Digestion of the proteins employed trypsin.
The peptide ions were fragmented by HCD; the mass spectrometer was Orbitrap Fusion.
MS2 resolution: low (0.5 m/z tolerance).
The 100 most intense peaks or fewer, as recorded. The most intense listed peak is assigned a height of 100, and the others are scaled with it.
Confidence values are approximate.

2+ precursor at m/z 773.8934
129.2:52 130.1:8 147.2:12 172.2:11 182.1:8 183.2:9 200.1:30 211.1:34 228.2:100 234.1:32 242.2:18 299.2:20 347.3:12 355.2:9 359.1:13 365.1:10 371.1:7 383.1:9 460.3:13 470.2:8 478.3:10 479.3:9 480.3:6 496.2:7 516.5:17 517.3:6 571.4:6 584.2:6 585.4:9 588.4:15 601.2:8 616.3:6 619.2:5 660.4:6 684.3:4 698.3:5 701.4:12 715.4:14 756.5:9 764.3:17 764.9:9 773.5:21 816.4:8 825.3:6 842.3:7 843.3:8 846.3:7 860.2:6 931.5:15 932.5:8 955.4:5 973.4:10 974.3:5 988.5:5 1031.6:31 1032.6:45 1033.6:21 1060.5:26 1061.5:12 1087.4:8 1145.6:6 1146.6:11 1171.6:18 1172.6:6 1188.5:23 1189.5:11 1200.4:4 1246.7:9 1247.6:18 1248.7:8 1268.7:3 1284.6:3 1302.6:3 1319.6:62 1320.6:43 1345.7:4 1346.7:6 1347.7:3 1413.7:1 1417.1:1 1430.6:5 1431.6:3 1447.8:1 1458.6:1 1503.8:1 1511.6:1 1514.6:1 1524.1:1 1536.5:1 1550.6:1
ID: VQMQEDDIQLLKS
Confidence in the match: secure
Matched intensity: 51% | Backbone bonds with an ion: 10 of 12 | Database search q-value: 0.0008 | Protein's organism: Mus musculus | Specificity: one end was not made by the enzyme | Residues whose order the peaks leave open: V1-Q2, K12-S13
Peak identities:
ion	m/z
y2	234.1
y3	347.3
y4	460.3
y5	588.4
y6	701.4
y7	816.4
y8	931.5
y9	1060.5
y10	1188.5
y11	1319.6
y11++	660.4
b2	228.2
b3	359.1
b5	616.3
b7	846.3
b9	1087.4
b10	1200.4
y5-NH3	571.4
y6-NH3	684.3
y10-NH3	1171.6
y11-NH3	1302.6
y12-NH3	1430.6
y12-H2O++	715.4
b2-NH3	211.1
b4-NH3	470.2
a2	200.1
p-H2O++	764.9
y8 13C	932.5
y9 13C	1061.5
y10 13C	1189.5
y11 13C	1320.6
y12-NH3 13C	1431.6